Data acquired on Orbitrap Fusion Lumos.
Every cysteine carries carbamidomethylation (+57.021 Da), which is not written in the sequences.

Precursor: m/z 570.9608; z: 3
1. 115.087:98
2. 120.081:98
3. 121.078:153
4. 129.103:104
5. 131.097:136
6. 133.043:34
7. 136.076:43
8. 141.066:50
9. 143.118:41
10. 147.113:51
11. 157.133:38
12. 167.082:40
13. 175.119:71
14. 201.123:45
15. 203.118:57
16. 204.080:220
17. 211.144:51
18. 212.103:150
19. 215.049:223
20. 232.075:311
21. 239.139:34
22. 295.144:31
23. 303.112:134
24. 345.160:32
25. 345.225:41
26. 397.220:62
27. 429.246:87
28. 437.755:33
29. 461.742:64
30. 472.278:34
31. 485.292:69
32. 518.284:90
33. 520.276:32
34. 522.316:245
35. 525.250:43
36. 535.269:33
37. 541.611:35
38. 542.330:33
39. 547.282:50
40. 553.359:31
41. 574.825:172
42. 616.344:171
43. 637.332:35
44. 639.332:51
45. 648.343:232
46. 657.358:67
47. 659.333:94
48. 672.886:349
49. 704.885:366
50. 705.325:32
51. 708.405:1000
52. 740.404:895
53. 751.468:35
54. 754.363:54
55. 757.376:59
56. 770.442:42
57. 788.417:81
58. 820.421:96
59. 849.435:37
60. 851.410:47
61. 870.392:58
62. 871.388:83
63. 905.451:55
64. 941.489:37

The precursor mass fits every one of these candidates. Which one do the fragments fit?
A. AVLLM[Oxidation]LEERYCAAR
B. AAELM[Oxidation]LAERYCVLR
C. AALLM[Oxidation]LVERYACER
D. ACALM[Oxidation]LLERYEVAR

D
b and y ions that find a matching peak: 2 for A, 3 for B, 2 for C and 13 for D.

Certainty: confident, 99%
Marked peaks:
- imm C(cam), 133.043
- imm Y, 136.076
- y1, 175.119
- a2, 204.080
- b2, 232.075
- b3, 303.112
- internal CAL, 345.160
- y3, 345.225
- y6 2+, 397.220
- y7 2+, 461.742
- y8 2+, 518.284
- y13 3+, 547.282
- y9 2+, 574.825
- y10-CH4SO 2+, 616.344
- y5, 637.332
- y10-H2O 2+, 639.332
- y10 2+, 648.343
- y11-CH4SO 2+, 672.886
- y11 2+, 704.885
- y12-CH4SO 2+, 708.405
- y12 2+, 740.404
- y13-CH4SO 2+, 788.417
- y13 2+, 820.421
- y7-NH3, 905.451